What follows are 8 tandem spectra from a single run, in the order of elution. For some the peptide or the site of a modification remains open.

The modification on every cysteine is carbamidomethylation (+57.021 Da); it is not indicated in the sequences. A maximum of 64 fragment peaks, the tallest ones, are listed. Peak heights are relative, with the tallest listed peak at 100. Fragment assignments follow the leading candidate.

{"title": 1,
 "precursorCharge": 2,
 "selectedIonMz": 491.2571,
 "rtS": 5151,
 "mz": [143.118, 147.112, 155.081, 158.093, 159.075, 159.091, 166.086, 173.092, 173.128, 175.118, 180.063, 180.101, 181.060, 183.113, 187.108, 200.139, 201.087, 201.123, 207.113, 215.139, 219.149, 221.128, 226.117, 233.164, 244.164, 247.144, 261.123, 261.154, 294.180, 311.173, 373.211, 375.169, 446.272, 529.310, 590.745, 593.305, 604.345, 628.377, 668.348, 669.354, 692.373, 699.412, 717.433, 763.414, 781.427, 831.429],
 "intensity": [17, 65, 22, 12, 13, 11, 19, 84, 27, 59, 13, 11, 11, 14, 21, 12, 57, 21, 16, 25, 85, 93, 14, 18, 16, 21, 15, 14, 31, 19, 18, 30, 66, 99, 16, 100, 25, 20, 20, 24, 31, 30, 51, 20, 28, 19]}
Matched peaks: 147.112 (y1 +K), 294.180 (y2 +F), 261.154 (y4²⁺ +NI), 668.348 (y5 +M[Oxidation]), 781.427 (y6 +I), 201.087 (b2 +AE), 604.345 (y5-CH4SO), 173.092 (a2), 375.169 (internal IM[Oxidation]N)
Sequences that fit:
* AEIM[Oxidation]NIFK (99%)
Share of listed intensity explained: 24%; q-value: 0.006; Observed mass: 980.500 Da

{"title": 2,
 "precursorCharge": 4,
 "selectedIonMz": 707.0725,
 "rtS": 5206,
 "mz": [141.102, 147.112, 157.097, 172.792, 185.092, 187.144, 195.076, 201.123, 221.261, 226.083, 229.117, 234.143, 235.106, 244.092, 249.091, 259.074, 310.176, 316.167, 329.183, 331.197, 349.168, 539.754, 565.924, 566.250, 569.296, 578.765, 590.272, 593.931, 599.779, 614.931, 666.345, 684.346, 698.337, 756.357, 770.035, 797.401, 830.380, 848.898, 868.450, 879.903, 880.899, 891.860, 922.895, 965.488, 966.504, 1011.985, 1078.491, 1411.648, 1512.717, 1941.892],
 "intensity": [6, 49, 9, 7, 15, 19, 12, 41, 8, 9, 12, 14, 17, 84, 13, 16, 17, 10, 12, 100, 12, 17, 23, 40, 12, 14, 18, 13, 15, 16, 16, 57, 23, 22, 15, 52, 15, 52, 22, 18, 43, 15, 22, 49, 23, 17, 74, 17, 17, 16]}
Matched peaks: 147.112 (y1 +K), 310.176 (y2 +Y), 569.296 (y5 +AST), 698.337 (y6 +E), 797.401 (y7 +V), 868.450 (y8 +A), 965.488 (y9 +P), 259.074 (b2-NH3)
Sequences that fit:
* QM[Oxidation]DQWVELNRHEM[Oxidation]MPAVEASTYK (45%)
* QM[Oxidation]DQWVELNRHEMM[Oxidation]PAVEASTYK (40%)
* QMDQWVELNRHEM[Oxidation]M[Oxidation]PAVEASTYK (5%)
Observed mass: 2824.261 Da

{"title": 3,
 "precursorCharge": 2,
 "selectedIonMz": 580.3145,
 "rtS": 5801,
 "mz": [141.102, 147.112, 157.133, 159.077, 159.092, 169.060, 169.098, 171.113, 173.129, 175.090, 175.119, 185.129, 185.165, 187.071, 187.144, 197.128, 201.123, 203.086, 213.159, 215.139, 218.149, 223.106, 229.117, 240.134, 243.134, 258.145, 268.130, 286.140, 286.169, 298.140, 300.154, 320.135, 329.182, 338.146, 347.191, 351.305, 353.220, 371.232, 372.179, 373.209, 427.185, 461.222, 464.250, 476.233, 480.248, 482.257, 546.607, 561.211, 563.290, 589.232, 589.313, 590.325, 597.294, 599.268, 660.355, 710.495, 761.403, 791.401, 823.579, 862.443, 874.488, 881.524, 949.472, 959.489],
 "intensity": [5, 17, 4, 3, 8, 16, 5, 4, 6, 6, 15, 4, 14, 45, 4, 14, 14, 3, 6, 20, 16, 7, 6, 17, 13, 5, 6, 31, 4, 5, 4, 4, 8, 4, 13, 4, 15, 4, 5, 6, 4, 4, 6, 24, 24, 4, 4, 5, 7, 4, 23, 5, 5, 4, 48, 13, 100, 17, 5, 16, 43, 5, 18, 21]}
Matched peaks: 147.112 (y1 +K), 218.149 (y2 +A), 347.191 (y3 +E), 476.233 (y4 +E), 589.313 (y5 +L), 660.355 (y6 +A), 761.403 (y7 +T), 874.488 (y8 +I), 187.071 (b2 +EG), 286.140 (b3 +V), 201.123 (y2-NH3), 329.182 (y3-H2O), 169.060 (b2-H2O), 268.130 (b3-H2O), 482.257 (b5-H2O), 159.077 (a2), 258.145 (a3), 157.133 (internal AL-CO), 185.129 (internal AL), 185.165 (internal VI-CO), 187.144 (internal IT-CO), 197.128 (internal IT-H2O), 213.159 (internal VI), 215.139 (internal IT), 243.134 (internal LE), 372.179 (internal LEE)
Sequences that fit:
* EGVITALEEAK (99%)
Share of listed intensity explained: 63%; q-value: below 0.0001; Observed mass: 1158.614 Da

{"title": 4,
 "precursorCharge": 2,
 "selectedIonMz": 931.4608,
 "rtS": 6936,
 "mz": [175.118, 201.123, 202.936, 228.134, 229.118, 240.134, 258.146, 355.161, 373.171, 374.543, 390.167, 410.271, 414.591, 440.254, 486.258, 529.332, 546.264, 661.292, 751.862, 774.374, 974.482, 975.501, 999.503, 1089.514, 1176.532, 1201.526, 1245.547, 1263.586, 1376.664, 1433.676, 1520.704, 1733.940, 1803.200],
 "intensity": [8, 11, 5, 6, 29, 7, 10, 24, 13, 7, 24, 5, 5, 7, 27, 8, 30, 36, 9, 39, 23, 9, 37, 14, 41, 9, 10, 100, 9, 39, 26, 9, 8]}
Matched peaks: 175.118 (y1 +R), 546.264 (y4 +EQN), 661.292 (y5 +D), 774.374 (y6 +I), 974.482 (y8 +TV), 1089.514 (y9 +D), 1176.532 (y10 +S), 1263.586 (y11 +S), 1376.664 (y12 +I), 1433.676 (y13 +G), 1520.704 (y14 +S), 229.118 (b2 +ID), 486.258 (b5 +LSG), 1245.547 (y11-H2O), 751.862 (y14-H2O²⁺), 201.123 (a2), 240.134 (internal LSG-H2O), 258.146 (internal LSG), 373.171 (internal DLSG)
Sequences that fit:
* IDLSGISSDTVIDEQNR (99%)
Share of listed intensity explained: 75%; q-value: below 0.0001; Observed mass: 1860.907 Da

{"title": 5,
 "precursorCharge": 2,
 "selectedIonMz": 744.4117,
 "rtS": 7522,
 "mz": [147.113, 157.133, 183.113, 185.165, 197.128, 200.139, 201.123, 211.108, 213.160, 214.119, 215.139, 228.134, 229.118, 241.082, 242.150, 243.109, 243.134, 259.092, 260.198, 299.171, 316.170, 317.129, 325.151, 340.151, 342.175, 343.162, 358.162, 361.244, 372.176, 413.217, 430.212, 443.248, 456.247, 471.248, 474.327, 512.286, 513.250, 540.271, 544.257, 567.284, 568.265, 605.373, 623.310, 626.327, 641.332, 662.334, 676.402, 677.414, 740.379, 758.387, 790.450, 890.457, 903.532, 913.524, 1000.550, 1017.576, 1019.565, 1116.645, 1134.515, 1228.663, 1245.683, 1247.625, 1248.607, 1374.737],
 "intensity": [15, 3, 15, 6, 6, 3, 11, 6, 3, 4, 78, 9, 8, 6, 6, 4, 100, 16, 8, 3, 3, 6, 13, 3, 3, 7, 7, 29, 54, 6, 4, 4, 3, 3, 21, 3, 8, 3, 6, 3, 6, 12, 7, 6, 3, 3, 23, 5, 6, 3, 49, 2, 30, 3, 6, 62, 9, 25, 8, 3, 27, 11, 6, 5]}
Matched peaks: 147.113 (y1 +K), 260.198 (y2 +I), 361.244 (y3 +T), 474.327 (y4 +L), 605.373 (y5 +M), 676.402 (y6 +A), 790.450 (y7 +N), 903.532 (y8 +L), 1017.576 (y9 +N), 1116.645 (y10 +V), 1245.683 (y11 +E), 1374.737 (y12 +E), 243.134 (b2 +LE), 372.176 (b3 +E), 471.248 (b4 +V), 1000.550 (y9-NH3), 1228.663 (y11-NH3), 567.284 (b5-H2O), 568.265 (b5-NH3), 215.139 (a2), 443.248 (a4), 200.139 (internal NL-CO), 201.123 (internal EV-CO), 211.108 (internal EV-H2O), 214.119 (internal VN), 228.134 (internal NL), 229.118 (internal EV), 241.082 (internal EE-H2O), 259.092 (internal EE), 299.171 (internal LNA), 316.170 (internal AML), 317.129 (internal NAM), 325.151 (internal EVN-H2O), 340.151 (internal EEV-H2O), 342.175 (internal NLN), 343.162 (internal EVN), 358.162 (internal EEV), 413.217 (internal NLNA), 430.212 (internal LNAM), 456.247 (internal EVNL)
Sequences that fit:
* LEEVNLNAMLTIK (99%)
Share of listed intensity explained: 84%; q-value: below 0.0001; Observed mass: 1486.809 Da

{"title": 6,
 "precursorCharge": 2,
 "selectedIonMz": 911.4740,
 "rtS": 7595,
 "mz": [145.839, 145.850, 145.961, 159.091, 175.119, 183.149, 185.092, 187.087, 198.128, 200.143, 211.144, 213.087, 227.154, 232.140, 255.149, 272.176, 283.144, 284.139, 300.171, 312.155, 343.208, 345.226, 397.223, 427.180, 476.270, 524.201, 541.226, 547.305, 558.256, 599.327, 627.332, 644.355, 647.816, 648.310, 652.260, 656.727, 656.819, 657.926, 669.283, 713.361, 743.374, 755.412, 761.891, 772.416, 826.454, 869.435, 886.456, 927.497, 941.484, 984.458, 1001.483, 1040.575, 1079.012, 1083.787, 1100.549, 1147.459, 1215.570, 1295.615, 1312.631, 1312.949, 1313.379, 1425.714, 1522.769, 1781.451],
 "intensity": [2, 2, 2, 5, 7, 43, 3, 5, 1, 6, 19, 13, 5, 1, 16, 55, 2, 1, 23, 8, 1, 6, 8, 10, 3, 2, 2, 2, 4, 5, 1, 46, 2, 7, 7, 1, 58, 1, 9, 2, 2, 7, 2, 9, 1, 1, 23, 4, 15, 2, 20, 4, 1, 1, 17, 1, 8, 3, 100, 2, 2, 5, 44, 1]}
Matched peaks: 175.119 (y1 +R), 345.226 (y3 +GL), 476.270 (y4 +M), 547.305 (y5 +A), 644.355 (y6 +P), 772.416 (y7 +Q), 886.456 (y8 +N), 1001.483 (y9 +D), 1100.549 (y10 +V), 1215.570 (y11 +D), 1312.631 (y12 +P), 656.819 (y12²⁺), 1425.714 (y13 +I), 713.361 (y13²⁺), 1522.769 (y14 +P), 761.891 (y14²⁺), 300.171 (b2 +WI), 397.223 (b3 +P), 627.332 (y6-NH3), 869.435 (y8-NH3), 984.458 (y9-NH3), 1295.615 (y12-NH3), 647.816 (y12-H2O²⁺), 648.310 (y12-NH3²⁺), 272.176 (a2), 183.149 (internal IP-CO), 185.092 (internal PD-CO), 211.144 (internal IP), 213.087 (internal PD), 312.155 (internal PDV), 427.180 (internal PDVD), 541.226 (internal PDVDN), 669.283 (internal PDVDNQ), 159.091 (imm. W)
Sequences that fit:
* WIPIPDVDNQPAMGLR (99%)
Share of listed intensity explained: 84%; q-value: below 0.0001; Observed mass: 1820.933 Da
Likely co-fragmented peptide: AGVSADEIDECIM[Oxidation]GEVLTAGVGQAPAR (3+, m/z 911.43): 343.208 (y3), 599.327 (y6), 755.412 (y8), 826.454 (y9), 927.497 (y10), 1147.459 (b11)

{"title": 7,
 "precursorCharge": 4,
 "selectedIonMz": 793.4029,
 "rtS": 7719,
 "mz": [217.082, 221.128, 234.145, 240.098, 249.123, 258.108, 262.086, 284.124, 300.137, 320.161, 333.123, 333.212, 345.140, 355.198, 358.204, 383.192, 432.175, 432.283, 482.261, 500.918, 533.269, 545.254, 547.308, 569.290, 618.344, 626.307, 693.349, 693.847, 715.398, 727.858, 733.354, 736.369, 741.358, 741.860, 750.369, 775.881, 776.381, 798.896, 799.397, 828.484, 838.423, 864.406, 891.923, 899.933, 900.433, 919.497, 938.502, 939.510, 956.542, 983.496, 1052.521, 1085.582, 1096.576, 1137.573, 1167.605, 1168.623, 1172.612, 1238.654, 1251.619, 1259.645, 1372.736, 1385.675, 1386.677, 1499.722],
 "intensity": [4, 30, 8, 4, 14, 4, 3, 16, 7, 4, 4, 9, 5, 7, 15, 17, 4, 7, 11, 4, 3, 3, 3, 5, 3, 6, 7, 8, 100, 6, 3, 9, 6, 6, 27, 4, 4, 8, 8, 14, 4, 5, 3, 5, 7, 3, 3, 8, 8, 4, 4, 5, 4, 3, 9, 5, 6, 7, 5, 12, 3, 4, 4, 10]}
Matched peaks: 234.145 (y2 +SK), 333.212 (y3 +V), 432.283 (y4 +V), 547.308 (y5 +D), 618.344 (y6 +A), 715.398 (y7 +P), 358.204 (y7²⁺), 828.484 (y8 +I), 956.542 (y9 +Q), 1085.582 (y10 +E), 1172.612 (y11 +S), 1259.645 (y12 +S), 1372.736 (y13 +I), 249.123 (b2 +TF), 320.161 (b3 +A), 733.354 (b7), 983.496 (b9 +LH), 1096.576 (b10 +I), 1167.605 (b11 +A), 1238.654 (b12 +A), 1385.675 (b13 +M[Oxidation]), 693.349 (b13²⁺), 1499.722 (b14 +N), 750.369 (b14²⁺), 798.896 (b15²⁺ +P), 864.406 (b16²⁺ +M), 899.933 (b17²⁺ +A), 939.510 (y9-NH3), 741.358 (b14-H2O²⁺), 741.860 (b14-NH3²⁺), 221.128 (a2), 217.082 (internal SE), 240.098 (internal EQ-H2O), 258.108 (internal EQ), 262.086 (internal M[Oxidation]N), 284.124 (internal PAD), 300.137 (internal PMA), 333.123 (internal AM[Oxidation]N), 345.140 (internal SEQ), 383.192 (internal PADV), 432.175 (internal SSEQ), 482.261 (internal PADVV), 569.290 (internal PADVVS), 693.847 (b13²⁺ M+1), 799.397 (b15²⁺ M+1), 900.433 (b17²⁺ M+1), 1386.677 (b13 M+1)
Sequences that fit:
* TFAQDVALHIAAM[Oxidation]NPMAISSEQIPADVVSK (99%)
Share of listed intensity explained: 86%; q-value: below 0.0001; Observed mass: 3169.582 Da

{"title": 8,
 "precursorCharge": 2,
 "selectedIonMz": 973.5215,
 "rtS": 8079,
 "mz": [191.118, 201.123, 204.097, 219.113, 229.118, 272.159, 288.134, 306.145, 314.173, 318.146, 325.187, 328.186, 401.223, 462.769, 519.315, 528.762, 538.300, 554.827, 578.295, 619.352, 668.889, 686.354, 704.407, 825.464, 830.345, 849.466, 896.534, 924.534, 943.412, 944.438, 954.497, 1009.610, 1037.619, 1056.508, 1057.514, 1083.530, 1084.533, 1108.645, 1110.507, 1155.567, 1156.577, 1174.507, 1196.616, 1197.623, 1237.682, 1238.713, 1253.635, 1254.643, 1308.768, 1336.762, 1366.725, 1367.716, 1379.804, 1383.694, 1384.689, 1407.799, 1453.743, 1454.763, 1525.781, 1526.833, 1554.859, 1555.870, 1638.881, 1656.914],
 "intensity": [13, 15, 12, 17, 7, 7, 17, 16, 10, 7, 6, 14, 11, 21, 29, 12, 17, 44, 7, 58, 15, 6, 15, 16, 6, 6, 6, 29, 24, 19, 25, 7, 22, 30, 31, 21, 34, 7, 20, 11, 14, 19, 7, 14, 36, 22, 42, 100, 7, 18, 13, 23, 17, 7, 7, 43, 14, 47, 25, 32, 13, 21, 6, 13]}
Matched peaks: 204.097 (y2 +AN), 825.464 (b7), 924.534 (b8 +V), 1037.619 (b9 +I), 519.315 (b9²⁺), 1108.645 (b10 +A), 554.827 (b10²⁺), 1237.682 (b11 +E), 619.352 (b11²⁺), 1336.762 (b12 +V), 668.889 (b12²⁺), 1407.799 (b13 +A), 704.407 (b13²⁺), 1554.859 (b14 +F), 1525.781 (y15-H2O), 1638.881 (b15-NH3), 896.534 (a8), 1308.768 (a12), 1379.804 (a13), 314.173 (internal IAE), 328.186 (internal EVV), 1555.870 (b14 M+1)
Sequences that fit:
* FRVPPEVVIAEVAFTSAN (99%)
Share of listed intensity explained: 37%; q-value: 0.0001; Observed mass: 1945.028 Da

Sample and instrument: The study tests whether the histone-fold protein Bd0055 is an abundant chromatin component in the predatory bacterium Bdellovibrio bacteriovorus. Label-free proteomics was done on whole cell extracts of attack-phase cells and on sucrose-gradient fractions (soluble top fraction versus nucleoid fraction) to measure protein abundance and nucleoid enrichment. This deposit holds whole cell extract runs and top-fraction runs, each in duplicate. Recorded for this sample: organism: Bdellovibrio bacteriovorus; material: cells; extract: whole cell extract; method: Q Exactive, HCD, 120 min gradient. Digested with trypsin. Fragmentation technique: HCD.